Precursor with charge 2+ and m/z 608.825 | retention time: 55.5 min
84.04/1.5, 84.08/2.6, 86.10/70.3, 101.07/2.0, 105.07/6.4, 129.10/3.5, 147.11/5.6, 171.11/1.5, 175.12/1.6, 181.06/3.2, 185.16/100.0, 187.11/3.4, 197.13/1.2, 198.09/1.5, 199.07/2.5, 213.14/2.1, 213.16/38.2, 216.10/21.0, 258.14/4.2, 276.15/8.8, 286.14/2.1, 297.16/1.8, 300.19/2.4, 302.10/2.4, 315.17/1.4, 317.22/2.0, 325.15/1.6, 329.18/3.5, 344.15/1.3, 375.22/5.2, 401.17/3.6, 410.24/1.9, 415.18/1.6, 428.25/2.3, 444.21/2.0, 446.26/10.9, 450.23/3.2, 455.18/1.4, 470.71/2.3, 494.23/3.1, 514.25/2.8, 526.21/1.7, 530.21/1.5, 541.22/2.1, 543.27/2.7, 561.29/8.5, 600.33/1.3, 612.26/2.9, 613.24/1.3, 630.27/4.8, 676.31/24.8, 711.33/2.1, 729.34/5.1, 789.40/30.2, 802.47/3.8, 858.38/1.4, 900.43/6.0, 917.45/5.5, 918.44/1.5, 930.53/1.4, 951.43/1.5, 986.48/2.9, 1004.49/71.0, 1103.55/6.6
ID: IVSQIDDAVEK [99%]
Molecular formula: C52H89N13O20 | Share of listed intensity explained: 89% | Cleavages seen: 10 of 10 | Protein match: Aldehyde dehydrogenase (BATR1942_20665, A0ABN3ZJD4) | Residues: 317-327 | Order not shown by the fragments: none
Interpreted peaks:
84.04/1.5 = E-H2O immonium, 84.08/2.6 = K-NH3 immonium, 86.10/70.3 = L/I immonium, 101.07/2.0 = Q immonium, 105.07/6.4 = none, 129.10/3.5 = y1-H2O, 147.11/5.6 = y1, 171.11/1.5 = int AV, 175.12/1.6 = none, 181.06/3.2 = none, 185.16/100.0 = a2, 187.11/3.4 = int VS, 197.13/1.2 = none, 198.09/1.5 = int SQ-H2O, 199.07/2.5 = none, 213.14/2.1 = none, 213.16/38.2 = b2, 216.10/21.0 = int SQ, 258.14/4.2 = y2-H2O, 276.15/8.8 = y2, 286.14/2.1 = int DAV, 297.16/1.8 = int VSQ-H2O, 300.19/2.4 = b3, 302.10/2.4 = int DDA, 315.17/1.4 = int VSQ, 317.22/2.0 = none, 325.15/1.6 = none, 329.18/3.5 = int SQI, 344.15/1.3 = int IDD, 375.22/5.2 = y3, 401.17/3.6 = int DDAV, 410.24/1.9 = b4-H2O, 415.18/1.6 = int IDDA, 428.25/2.3 = b4, 444.21/2.0 = int SQID, 446.26/10.9 = y4, 450.23/3.2 = y8-H2O++, 455.18/1.4 = none, 470.71/2.3 = none, 494.23/3.1 = y9-NH3++, 514.25/2.8 = none, 526.21/1.7 = none, 530.21/1.5 = none, 541.22/2.1 = none, 543.27/2.7 = y5-H2O, 561.29/8.5 = y5, 600.33/1.3 = none, 612.26/2.9 = none, 613.24/1.3 = none, 630.27/4.8 = none, 676.31/24.8 = y6, 711.33/2.1 = none, 729.34/5.1 = none, 789.40/30.2 = y7, 802.47/3.8 = none, 858.38/1.4 = none, 900.43/6.0 = y8-NH3, 917.45/5.5 = y8, 918.44/1.5 = none, 930.53/1.4 = none, 951.43/1.5 = none, 986.48/2.9 = y9-H2O, 1004.49/71.0 = y9, 1103.55/6.6 = y10

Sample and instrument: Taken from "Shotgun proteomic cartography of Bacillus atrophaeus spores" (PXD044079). This one is from Bacillus atrophaeus ATCC 9372. Conditions of this sample: strain: ATCC 9372; material: spores; extract: SDS-PAGE single band, trypsin digest. Digestion protease: trypsin. The instrument used was Q Exactive HF.